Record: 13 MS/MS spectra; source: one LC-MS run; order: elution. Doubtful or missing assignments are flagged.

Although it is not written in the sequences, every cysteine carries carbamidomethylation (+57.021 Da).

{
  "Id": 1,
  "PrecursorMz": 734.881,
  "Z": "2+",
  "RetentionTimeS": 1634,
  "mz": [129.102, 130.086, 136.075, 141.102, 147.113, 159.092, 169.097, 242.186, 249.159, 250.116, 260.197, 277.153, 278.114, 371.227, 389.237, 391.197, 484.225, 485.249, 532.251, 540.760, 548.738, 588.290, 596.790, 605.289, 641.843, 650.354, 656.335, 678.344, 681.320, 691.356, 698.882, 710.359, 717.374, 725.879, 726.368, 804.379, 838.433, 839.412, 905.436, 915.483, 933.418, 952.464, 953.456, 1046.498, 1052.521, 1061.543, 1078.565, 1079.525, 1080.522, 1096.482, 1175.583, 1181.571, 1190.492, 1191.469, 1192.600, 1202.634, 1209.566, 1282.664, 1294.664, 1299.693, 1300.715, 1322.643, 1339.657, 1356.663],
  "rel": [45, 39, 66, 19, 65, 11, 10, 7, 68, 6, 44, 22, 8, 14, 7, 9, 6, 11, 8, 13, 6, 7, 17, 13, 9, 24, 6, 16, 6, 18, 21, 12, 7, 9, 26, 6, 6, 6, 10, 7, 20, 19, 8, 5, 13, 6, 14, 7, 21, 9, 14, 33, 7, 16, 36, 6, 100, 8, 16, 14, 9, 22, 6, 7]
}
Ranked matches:
- LYNYRQNQELK, probability 0.99
Matched intensity: 71%
Bonds covered: 10 of 10
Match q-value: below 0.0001
What each peak is: 129.102 [y_1-H2O], 130.086 [y_1-NH3], 136.075 [imm(Y)], 147.113 [y_1], 242.186 [y_2-H2O], 249.159 [a_2], 250.116 [int(YN-CO)], 260.197 [y_2], 277.153 [b_2], 278.114 [int(YN)], 371.227 [y_3-H2O], 389.237 [y_3], 391.197 [b_3], 532.251 [b_8-NH3^2], 540.760 [b_8^2], 588.290 [y_9-NH3^2], 605.289 [b_9^2], 678.344 [y_10^2], 710.359 [b_5], 725.879 [precursor-H2O^2], 726.368 [precursor-NH3^2], 838.433 [b_6], 915.483 [y_7], 952.464 [b_7], 1052.521 [a_8], 1061.543 [y_8-NH3], 1078.565 [y_8], 1080.522 [b_8], 1175.583 [y_9-NH3], 1181.571 [a_9], 1192.600 [y_9], 1209.566 [b_9], 1322.643 [b_10]

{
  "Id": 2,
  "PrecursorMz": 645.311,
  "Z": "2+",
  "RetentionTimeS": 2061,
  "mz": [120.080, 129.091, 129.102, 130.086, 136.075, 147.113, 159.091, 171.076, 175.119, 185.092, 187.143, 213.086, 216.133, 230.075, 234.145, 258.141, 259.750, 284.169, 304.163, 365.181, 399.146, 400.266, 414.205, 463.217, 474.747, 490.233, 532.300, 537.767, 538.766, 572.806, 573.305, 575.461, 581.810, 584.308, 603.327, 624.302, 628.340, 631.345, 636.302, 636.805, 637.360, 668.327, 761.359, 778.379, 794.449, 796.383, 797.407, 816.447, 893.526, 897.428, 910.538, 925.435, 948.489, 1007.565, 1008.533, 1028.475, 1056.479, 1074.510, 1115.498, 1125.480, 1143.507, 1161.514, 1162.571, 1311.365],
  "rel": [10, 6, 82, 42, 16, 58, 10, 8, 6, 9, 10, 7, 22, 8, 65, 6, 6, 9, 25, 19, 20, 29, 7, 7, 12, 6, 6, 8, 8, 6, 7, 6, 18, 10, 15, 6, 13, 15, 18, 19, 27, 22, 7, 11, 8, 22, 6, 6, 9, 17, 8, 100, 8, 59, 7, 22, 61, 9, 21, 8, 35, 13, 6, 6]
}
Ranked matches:
- (pyro)-ETEGLRQEMSK, probability 0.70
What each peak is: 129.102 [y_1-H2O], 130.086 [y_1-NH3], 147.113 [y_1], 185.092 [a_2], 213.086 [b_2], 216.133 [y_2-H2O], 234.145 [y_2], 365.181 [y_3], 399.146 [b_4], 414.205 [int(RQE)], 463.217 [b_8^2], 474.747 [y_8^2], 636.302 [precursor-H2O^2], 636.805 [precursor-NH3^2], 668.327 [b_6], 761.359 [y_6-NH3], 778.379 [y_6], 796.383 [b_7], 925.435 [b_8], 948.489 [y_8], 1028.475 [a_9], 1056.479 [b_9], 1125.480 [b_10-H2O], 1143.507 [b_10]

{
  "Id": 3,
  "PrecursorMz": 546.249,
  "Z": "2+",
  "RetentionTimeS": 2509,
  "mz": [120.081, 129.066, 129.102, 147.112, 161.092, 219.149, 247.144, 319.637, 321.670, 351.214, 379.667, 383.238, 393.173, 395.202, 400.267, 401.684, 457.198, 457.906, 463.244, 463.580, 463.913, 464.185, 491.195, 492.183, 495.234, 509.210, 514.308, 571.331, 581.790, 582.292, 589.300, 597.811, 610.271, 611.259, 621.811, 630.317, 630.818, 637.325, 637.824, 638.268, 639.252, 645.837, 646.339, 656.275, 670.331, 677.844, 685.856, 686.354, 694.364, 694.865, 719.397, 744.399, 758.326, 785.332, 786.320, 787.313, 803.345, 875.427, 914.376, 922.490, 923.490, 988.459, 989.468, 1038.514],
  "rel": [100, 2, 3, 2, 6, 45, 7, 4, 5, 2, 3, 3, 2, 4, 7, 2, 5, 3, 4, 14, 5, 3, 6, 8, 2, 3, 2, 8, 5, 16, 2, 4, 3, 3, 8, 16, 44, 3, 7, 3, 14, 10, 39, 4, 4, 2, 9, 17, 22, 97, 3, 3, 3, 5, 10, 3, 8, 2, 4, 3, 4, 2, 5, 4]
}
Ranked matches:
- QQDHFFQAA, probability 0.99
Matched intensity: 28%
Bonds covered: 4 of 8
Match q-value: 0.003
What each peak is: 120.081 [imm(F)], 161.092 [y_2], 319.637 [b_5-H2O^2], 393.173 [b_6-H2O^2], 457.198 [b_7-H2O^2], 491.195 [b_4-H2O], 492.183 [b_4-NH3], 509.210 [b_4], 638.268 [b_5-H2O], 639.252 [b_5-NH3], 656.275 [b_5], 785.332 [b_6-H2O], 786.320 [b_6-NH3], 803.345 [b_6], 914.376 [b_7-NH3]

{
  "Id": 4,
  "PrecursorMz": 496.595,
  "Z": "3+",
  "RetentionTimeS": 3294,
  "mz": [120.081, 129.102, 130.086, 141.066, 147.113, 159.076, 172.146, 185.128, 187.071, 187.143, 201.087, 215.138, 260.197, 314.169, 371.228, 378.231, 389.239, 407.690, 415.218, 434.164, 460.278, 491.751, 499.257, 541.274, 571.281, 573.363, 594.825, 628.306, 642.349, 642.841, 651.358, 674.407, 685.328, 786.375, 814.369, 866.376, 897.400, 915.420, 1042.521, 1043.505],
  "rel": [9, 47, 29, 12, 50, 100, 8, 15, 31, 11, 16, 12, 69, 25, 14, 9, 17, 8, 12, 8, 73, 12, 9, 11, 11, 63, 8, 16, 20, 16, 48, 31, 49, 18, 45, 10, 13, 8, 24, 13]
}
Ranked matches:
- DALRDNETLAELK, probability 0.99
Matched intensity: 87%
Bonds covered: 10 of 12
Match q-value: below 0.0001
What each peak is: 129.102 [y_1-H2O], 130.086 [y_1-NH3], 147.113 [y_1], 159.076 [a_2], 185.128 [int(AL)], 187.071 [b_2], 187.143 [int(TL-CO)], 201.087 [int(AE)], 215.138 [int(TL)], 260.197 [y_2], 314.169 [int(LAE)], 371.228 [y_3-H2O], 389.239 [y_3], 407.690 [b_7^2], 415.218 [int(ETLA)], 460.278 [y_4], 541.274 [b_10-H2O^2], 571.281 [b_5], 573.363 [y_5], 594.825 [y_10^2], 642.349 [y_11-H2O^2], 642.841 [y_11-NH3^2], 651.358 [y_11^2], 674.407 [y_6], 685.328 [b_6], 786.375 [a_7], 814.369 [b_7], 897.400 [b_8-H2O], 915.420 [b_8]

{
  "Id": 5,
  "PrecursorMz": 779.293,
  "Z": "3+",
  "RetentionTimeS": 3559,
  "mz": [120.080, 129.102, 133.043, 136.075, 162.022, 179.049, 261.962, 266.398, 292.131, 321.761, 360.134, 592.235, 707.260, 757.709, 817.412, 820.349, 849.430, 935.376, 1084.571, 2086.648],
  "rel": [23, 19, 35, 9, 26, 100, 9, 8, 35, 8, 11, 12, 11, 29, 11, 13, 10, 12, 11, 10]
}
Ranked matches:
- SKSCEDIDECSENMCAQLC, probability 0.90
Matched intensity: 57%
Bonds covered: 6 of 18
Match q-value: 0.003
What each peak is: 133.043 [imm(C(cam))], 179.049 [y_1], 292.131 [y_2], 360.134 [int(CAQ)], 592.235 [b_5], 707.260 [b_6], 820.349 [b_7], 935.376 [b_8]

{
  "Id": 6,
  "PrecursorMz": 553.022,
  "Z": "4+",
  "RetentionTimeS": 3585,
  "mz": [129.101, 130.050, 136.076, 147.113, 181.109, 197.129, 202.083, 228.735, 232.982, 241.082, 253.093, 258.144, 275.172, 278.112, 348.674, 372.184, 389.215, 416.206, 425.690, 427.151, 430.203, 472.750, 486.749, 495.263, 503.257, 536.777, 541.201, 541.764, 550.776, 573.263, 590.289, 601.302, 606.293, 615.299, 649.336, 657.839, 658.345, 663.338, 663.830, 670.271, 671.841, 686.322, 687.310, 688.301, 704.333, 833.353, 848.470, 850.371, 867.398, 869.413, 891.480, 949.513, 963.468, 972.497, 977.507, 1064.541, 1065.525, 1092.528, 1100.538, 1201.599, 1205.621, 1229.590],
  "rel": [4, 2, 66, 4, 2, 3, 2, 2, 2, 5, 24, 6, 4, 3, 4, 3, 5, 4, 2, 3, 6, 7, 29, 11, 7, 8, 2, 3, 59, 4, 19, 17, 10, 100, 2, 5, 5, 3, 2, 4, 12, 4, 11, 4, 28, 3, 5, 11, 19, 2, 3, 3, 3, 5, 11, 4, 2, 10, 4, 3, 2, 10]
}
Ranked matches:
- HDSSIRYLQEIYNSNNQK, probability 0.99
Matched intensity: 77%
Bonds covered: 13 of 17
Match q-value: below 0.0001
What each peak is: 129.101 [y_1-H2O], 136.076 [imm(Y)], 147.113 [y_1], 202.083 [int(NS)], 253.093 [b_2], 258.144 [y_2-NH3], 275.172 [y_2], 278.112 [int(YN)], 348.674 [b_6^2], 372.184 [y_3-NH3], 389.215 [y_3], 425.690 [y_7-NH3^2], 430.203 [b_7^2], 486.749 [b_8^2], 503.257 [y_4], 550.776 [b_9^2], 573.263 [y_5-NH3], 590.289 [y_5], 606.293 [b_10-H2O^2], 615.299 [b_10^2], 671.841 [b_11^2], 686.322 [y_6-H2O], 687.310 [y_6-NH3], 704.333 [y_6], 850.371 [y_7-NH3], 867.398 [y_7], 972.497 [b_8], 1100.538 [b_9], 1201.599 [a_10], 1229.590 [b_10]

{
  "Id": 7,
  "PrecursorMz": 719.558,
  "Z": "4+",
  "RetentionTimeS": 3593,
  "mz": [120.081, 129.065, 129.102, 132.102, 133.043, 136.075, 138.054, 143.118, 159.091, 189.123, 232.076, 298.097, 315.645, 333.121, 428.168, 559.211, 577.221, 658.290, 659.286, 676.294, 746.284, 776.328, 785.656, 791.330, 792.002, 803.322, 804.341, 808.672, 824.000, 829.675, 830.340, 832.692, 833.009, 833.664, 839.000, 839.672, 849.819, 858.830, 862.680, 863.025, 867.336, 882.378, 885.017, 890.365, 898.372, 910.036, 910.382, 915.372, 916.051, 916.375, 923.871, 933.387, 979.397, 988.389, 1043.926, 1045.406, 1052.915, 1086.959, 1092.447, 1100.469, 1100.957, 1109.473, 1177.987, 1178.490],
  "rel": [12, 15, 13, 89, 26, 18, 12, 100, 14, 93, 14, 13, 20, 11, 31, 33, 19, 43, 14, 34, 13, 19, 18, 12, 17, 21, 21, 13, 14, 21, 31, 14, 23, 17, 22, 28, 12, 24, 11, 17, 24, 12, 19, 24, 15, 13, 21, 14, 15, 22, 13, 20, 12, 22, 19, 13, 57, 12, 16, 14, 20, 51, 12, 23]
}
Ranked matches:
- ECRMVQEQCCHSQLEELHCATGI, probability 0.99
Matched intensity: 57%
Bonds covered: 15 of 22
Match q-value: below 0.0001
What each peak is: 132.102 [y_1], 133.043 [imm(C(cam))], 189.123 [y_2], 232.076 [int(CA)], 298.097 [int(CH)], 333.121 [int(CAT)], 428.168 [b_3-H2O], 559.211 [b_4-H2O], 577.221 [b_4], 658.290 [y_6], 676.294 [b_5], 785.656 [b_18^3], 804.341 [b_6], 839.000 [b_19^3], 858.830 [b_13-NH3^2], 862.680 [b_20^3], 867.336 [b_13^2], 915.372 [b_22^3], 916.051 [y_22^3], 916.375 [b_7-NH3], 923.871 [b_14^2], 933.387 [b_7], 979.397 [b_15-H2O^2], 988.389 [b_15^2], 1043.926 [b_16-H2O^2], 1052.915 [b_16^2], 1100.469 [y_18^2], 1100.957 [b_17-NH3^2], 1109.473 [b_17^2], 1177.987 [b_18^2], 1178.490 [b_18^2+i]

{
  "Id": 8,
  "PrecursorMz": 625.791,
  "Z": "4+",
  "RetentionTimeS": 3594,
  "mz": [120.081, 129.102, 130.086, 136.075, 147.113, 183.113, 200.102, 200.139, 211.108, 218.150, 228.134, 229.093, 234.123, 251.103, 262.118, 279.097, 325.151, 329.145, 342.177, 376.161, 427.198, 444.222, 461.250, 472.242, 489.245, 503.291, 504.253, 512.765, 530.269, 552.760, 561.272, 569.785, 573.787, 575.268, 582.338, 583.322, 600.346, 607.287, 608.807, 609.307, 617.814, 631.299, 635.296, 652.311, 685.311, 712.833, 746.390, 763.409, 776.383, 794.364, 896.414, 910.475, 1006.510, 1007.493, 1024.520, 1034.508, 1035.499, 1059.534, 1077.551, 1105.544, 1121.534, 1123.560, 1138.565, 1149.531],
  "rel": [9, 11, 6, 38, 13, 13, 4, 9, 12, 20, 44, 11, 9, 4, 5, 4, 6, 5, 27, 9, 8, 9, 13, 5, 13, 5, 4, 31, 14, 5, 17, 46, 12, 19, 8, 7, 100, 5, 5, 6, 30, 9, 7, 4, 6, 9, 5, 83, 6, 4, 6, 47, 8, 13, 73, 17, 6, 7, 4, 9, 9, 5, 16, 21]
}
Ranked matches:
- AQELNELDYYDSPSVNARCQK, probability 0.90
Matched intensity: 14%
Bonds covered: 10 of 20
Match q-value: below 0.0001
What each peak is: 129.102 [y_1-H2O], 130.086 [y_1-NH3], 136.075 [imm(Y)], 147.113 [y_1], 200.102 [b_2], 329.145 [b_3], 530.269 [y_9^2], 573.787 [y_10^2], 631.299 [y_11^2], 685.311 [b_6], 712.833 [y_12^2], 776.383 [y_6], 794.364 [y_13^2], 1059.534 [y_9]

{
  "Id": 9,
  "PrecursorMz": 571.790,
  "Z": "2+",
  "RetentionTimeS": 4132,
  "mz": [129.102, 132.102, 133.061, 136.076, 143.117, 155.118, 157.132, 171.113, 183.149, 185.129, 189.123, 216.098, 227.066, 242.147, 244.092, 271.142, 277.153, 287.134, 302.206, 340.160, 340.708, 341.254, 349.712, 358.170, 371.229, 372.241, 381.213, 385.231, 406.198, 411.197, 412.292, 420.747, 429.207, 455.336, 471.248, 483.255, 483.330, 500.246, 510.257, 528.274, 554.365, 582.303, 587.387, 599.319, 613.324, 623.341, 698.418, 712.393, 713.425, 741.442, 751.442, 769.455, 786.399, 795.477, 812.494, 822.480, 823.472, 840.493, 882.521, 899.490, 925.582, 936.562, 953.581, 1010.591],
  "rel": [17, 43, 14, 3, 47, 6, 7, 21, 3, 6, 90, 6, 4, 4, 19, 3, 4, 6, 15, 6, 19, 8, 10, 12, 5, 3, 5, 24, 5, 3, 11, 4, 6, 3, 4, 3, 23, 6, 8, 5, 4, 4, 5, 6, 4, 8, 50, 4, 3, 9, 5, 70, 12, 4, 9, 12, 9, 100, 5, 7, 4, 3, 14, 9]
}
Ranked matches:
- DQLYLEYAK, probability 0.85
Matched intensity: 10%
Bonds covered: 5 of 8
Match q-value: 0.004
What each peak is: 129.102 [y_1-H2O], 136.076 [imm(Y)], 216.098 [a_2], 227.066 [b_2-NH3], 244.092 [b_2], 381.213 [y_3], 510.257 [y_4], 623.341 [y_5], 786.399 [y_6], 899.490 [y_7]

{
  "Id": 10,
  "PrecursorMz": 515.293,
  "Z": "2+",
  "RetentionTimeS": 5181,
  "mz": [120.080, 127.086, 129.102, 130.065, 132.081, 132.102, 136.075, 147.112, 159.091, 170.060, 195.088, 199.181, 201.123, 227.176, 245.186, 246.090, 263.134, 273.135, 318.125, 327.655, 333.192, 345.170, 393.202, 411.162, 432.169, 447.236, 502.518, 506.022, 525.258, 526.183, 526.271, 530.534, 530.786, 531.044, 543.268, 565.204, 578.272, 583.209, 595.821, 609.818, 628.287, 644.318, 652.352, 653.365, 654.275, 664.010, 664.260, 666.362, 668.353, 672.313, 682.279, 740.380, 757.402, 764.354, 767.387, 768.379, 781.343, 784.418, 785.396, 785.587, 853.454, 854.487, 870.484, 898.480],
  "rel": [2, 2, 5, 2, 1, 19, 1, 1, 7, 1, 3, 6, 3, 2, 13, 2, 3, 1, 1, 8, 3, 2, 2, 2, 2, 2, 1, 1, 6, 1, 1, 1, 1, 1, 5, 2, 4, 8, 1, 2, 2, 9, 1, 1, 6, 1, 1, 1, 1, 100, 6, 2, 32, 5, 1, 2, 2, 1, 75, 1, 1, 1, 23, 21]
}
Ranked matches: not identified

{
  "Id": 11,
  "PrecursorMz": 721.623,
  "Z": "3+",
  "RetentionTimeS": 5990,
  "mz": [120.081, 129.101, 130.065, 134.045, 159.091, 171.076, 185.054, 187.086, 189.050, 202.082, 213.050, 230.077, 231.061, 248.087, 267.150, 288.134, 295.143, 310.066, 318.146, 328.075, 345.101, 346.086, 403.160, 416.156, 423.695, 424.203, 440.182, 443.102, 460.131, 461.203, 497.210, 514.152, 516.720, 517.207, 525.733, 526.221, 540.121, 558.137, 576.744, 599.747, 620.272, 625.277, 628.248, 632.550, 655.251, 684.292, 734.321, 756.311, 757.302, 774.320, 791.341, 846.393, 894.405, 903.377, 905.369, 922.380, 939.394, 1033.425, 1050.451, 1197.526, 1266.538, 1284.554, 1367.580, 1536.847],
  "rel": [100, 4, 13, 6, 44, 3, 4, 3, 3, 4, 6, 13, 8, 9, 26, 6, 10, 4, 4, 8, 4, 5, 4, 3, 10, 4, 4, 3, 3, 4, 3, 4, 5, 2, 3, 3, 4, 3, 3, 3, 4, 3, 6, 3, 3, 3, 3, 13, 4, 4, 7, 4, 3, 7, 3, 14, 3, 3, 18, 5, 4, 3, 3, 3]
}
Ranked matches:
- FFTSHNGMQFSTWDNDND, probability 0.99
Matched intensity: 68%
Bonds covered: 10 of 17
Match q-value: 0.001
What each peak is: 120.081 [imm(F)], 134.045 [y_1], 159.091 [imm(W)], 230.077 [y_2-H2O], 231.061 [y_2-NH3], 248.087 [y_2], 267.150 [a_2], 288.134 [int(TW)], 295.143 [b_2], 345.101 [y_3-H2O], 346.086 [y_3-NH3], 403.160 [int(TWD)], 416.156 [int(WDN)], 460.131 [y_4-NH3], 516.720 [b_9-H2O^2], 517.207 [b_9-NH3^2], 525.733 [b_9^2], 620.272 [b_5], 684.292 [b_12-H2O^2], 734.321 [b_6], 774.320 [b_7-NH3], 791.341 [b_7], 905.369 [b_8-NH3], 922.380 [b_8], 1033.425 [b_9-NH3], 1050.451 [b_9], 1197.526 [b_10], 1266.538 [b_11-H2O], 1284.554 [b_11], 1367.580 [b_12-H2O]

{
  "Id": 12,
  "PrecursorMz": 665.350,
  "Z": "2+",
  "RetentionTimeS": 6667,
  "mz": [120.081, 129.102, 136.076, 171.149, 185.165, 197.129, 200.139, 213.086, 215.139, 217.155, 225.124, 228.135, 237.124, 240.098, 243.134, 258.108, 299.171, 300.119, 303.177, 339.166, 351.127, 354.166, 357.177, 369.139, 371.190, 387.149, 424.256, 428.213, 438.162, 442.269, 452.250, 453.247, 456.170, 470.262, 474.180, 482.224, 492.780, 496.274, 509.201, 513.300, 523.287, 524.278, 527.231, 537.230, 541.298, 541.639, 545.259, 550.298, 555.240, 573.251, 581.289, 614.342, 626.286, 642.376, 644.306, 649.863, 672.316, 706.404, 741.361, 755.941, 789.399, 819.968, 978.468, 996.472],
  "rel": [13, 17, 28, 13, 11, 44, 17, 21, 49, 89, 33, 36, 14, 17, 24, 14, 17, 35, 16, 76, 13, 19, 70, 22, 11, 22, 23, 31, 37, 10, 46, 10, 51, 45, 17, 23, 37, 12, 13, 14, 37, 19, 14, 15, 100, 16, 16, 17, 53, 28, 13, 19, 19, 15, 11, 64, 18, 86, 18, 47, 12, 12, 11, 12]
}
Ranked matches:
- EINLAPDSSSVVV, probability 0.85
Matched intensity: 41%
Bonds covered: 5 of 12
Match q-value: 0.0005
What each peak is: 215.139 [a_2], 217.155 [y_2], 225.124 [b_2-H2O], 243.134 [b_2], 299.171 [int(NLA)], 300.119 [int(PDS)], 339.166 [b_3-H2O], 357.177 [b_3], 387.149 [int(PDSS)], 442.269 [a_4], 452.250 [b_4-H2O], 470.262 [b_4], 474.180 [int(PDSSS)], 513.300 [a_5], 523.287 [b_5-H2O], 541.298 [b_5], 573.251 [int(PDSSSV)], 789.399 [y_8], 996.472 [b_10-H2O]

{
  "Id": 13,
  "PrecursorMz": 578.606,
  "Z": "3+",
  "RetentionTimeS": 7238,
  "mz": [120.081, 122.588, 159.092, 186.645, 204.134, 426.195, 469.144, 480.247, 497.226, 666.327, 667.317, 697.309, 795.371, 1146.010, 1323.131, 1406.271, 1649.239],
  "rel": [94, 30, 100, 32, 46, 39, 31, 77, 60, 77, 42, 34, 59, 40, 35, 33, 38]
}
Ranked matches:
- AGPEAALEAEEWFEGK, probability 0.90
Matched intensity: 64%
Bonds covered: 6 of 15
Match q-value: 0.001
What each peak is: 120.081 [imm(F)], 159.092 [imm(W)], 204.134 [y_2], 426.195 [b_5], 480.247 [y_4], 497.226 [b_6], 666.327 [y_5], 795.371 [y_6]

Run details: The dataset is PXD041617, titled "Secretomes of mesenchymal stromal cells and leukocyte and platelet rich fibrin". The sample analysed here came from Homo sapiens. The study compares the secreted proteome of human bone marrow mesenchymal stromal cells with that of leukocyte- and platelet-rich fibrin, an established growth-factor therapy, in the context of wound healing and regeneration. Conditioned media from three donors per group were analysed by label-free quantitative proteomics, with an additional pooled sample per group. Sample conditions: material: L-PRF conditioned medium; extract: conditioned medium, 3 kDa ultrafiltration. Protease for the digest: trypsin. Instrument and fragmentation method: LTQ Orbitrap Elite, HCD.